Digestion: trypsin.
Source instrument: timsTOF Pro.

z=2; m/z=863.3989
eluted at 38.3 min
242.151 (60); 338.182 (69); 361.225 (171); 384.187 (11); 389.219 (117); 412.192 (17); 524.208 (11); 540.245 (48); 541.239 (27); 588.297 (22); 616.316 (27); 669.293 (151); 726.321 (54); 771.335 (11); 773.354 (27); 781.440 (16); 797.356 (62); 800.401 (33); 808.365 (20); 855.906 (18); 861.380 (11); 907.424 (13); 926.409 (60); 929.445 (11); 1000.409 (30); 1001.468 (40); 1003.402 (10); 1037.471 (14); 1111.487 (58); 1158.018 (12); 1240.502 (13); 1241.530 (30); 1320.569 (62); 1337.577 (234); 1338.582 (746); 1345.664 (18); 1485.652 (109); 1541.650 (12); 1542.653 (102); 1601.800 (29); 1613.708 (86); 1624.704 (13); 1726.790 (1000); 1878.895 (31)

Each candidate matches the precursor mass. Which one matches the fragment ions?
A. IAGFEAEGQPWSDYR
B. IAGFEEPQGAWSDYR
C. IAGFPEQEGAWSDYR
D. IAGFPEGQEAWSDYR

D (IAGFPEGQEAWSDYR).

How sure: 0.99
Fragment assignments:
y(2)	338.182
y(4)	540.245
y(5)	726.321
y(6)	797.356
y(7)	926.409
y(9)	1111.487
y(10)	1240.502
y(11)	1337.577
y(11)(2+)	669.293
y(13)	1541.650
y(13)(2+)	771.335
b(3)	242.151
b(4)	389.219
b(8)	800.401
b(9)	929.445
y(11)-NH3	1320.569
a(4)	361.225